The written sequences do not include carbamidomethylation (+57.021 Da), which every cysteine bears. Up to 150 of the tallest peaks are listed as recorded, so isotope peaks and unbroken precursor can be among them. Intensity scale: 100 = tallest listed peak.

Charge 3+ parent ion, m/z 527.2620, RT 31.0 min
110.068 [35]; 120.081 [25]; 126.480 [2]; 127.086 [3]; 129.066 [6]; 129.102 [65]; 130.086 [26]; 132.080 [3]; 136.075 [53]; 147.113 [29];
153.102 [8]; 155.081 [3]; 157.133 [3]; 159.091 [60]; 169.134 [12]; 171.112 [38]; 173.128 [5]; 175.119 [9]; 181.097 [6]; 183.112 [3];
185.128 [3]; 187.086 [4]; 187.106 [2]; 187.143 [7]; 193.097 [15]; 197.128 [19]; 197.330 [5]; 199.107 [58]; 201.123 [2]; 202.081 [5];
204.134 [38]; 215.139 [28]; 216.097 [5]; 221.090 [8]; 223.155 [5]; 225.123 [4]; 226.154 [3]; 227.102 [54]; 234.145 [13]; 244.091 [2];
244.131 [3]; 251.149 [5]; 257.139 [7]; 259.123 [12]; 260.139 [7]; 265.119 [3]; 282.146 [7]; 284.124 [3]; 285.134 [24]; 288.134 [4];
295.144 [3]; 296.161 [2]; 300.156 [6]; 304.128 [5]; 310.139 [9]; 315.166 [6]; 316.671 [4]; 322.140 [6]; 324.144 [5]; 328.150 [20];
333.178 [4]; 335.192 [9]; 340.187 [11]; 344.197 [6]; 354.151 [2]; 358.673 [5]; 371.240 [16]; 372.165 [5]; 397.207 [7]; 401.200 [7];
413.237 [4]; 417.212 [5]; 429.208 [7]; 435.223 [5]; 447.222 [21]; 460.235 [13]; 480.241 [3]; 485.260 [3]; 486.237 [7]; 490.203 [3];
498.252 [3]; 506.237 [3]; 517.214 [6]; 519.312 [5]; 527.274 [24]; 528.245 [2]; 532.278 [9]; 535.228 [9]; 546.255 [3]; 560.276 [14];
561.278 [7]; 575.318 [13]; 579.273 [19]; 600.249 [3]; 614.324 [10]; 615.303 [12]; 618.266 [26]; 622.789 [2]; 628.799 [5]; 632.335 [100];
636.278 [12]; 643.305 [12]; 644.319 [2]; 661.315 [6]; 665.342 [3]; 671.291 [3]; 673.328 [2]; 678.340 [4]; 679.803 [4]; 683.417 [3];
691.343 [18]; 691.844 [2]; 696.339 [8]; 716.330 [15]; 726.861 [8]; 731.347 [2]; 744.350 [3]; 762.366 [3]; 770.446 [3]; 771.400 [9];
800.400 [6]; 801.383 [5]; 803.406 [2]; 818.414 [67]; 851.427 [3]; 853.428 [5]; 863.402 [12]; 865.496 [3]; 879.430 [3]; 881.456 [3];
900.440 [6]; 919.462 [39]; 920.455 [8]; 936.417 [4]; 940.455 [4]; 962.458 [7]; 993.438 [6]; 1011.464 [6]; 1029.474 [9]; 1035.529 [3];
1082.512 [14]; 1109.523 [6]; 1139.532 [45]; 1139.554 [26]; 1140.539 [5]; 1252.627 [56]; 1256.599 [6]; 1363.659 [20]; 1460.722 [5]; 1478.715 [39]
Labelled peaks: 147.113 y1+, 204.134 y2+, 333.178 y3+, 447.222 y4+, 575.318 y5+, 632.335 y6+, 316.671 y6++, 818.414 y7+, 919.462 y8+, 460.235 y8++, 1082.512 y9+, 1139.554 y10+, 1252.627 y11+, 691.343 y12++, 1478.715 y13+, 199.107 b2+, 328.150 b3+, 498.252 b5+, 661.315 b6+, 762.366 b7+, 129.102 y1-H2O+, 130.086 y1-NH3+, 187.106 y2-NH3+, 315.166 y3-H2O+, 429.208 y4-H2O+, 614.324 y6-H2O+, 615.303 y6-NH3+, 800.400 y7-H2O+, 801.383 y7-NH3+, 401.200 y7-NH3++, 1363.659 y12-H2O+, 1460.722 y13-H2O+, 731.347 y13-NH3++, 181.097 b2-H2O+, 310.139 b3-H2O+, 480.241 b5-H2O+, 643.305 b6-H2O+, 744.350 b7-H2O+, 171.112 a2+, 300.156 a3+, 193.097 internal GY-CO, 216.097 internal NE-CO, 221.090 internal GY, 227.102 internal PE, 244.091 internal NE, 260.139 internal TW-CO, 265.119 internal YT, 288.134 internal TW, 304.128 internal GYT-H2O, 322.140 internal GYT, 340.187 internal PEI, 397.207 internal PEIG, 435.223 internal IGYT, 136.075 imm. Y, 159.091 imm. W, 691.844 y12++ M+1
Shortlist: {"TPEIGYTWGKNEGK": "near certain"}
Chemical formula: C71H106N18O23
Calculated mass: 1578.7678 Da
Error: -2.3 ppm
Organism: Sordaria macrospora
Observed mass: 1578.764 Da
Residues whose order the peaks leave open: none
Likely also present: KPVFFVFHGGSGSSK (3+), giving 226.154 b2+, 234.145 y2+, 579.273 y7+, 716.330 y8+, 863.402 y9+, 865.496 b7+, 1256.599 y12+

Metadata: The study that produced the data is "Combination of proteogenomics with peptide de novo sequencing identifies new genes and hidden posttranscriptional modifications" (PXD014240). The sample material stems from Sordaria macrospora. Experimental condition: strain: R19027 (wild type); genotype: wild type; genome: PRJNA391581; material: mycelium; time: 7 days; medium: BMM liquid medium; method: trypsin digestion, pH 8. Digested with trypsin.